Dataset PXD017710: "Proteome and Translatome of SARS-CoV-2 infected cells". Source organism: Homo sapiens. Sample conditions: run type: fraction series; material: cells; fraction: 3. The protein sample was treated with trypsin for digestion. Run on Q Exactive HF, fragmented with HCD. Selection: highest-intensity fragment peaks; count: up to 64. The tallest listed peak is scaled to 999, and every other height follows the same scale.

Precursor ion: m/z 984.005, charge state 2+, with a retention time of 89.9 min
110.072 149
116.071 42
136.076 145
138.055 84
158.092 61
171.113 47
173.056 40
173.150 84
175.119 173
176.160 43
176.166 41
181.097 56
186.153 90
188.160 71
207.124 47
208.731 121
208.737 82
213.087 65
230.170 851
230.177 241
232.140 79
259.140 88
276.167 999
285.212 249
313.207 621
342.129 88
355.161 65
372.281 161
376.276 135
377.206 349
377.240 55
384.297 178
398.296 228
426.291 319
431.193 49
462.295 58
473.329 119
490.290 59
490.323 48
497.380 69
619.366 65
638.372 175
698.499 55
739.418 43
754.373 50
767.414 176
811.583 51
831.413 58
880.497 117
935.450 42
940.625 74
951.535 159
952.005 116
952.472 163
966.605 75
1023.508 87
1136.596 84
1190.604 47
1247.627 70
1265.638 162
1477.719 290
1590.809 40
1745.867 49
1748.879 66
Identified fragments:
175.119	y1+
276.167	y2+
754.373	y6+
952.472	y8+
1023.508	y9+
1136.596	y10+
1265.638	y11+
1477.719	y13+
1590.809	y14+
377.206	b1+
490.290	b2+
831.413	b5+
158.092	y1-NH3+
259.140	y2-NH3+
935.450	y8-NH3+
1247.627	y11-H2O+
426.291	b2-CH4SO+
638.372	b4-CH4SO+
767.414	b5-CH4SO+
880.497	b6-CH4SO+
951.535	b7-CH4SO+
462.295	a2+
952.005	parent-CH4SO++
342.129	internal PDE
136.076	Y immonium
230.170	cleaved tag
Peptide call: [TMT6plex]-M[Oxidation]IPDELAPTYSLDTR
Assignment confidence: secure, 99%
Other candidates: none
Modifications: a TMT 6/10/11-plex tag on the N-terminus and oxidation on M1 | Chemical formula: C83[13C]4H140N19[15N]O29S | Protein: Echinoderm microtubule-associated protein-like 2 (EML2, O95834) | Neutral mass: 1965.995 Da | Specificity: one end was not made by the enzyme | Order not shown by the fragments: P3-D4, P8-T9, Y10-D13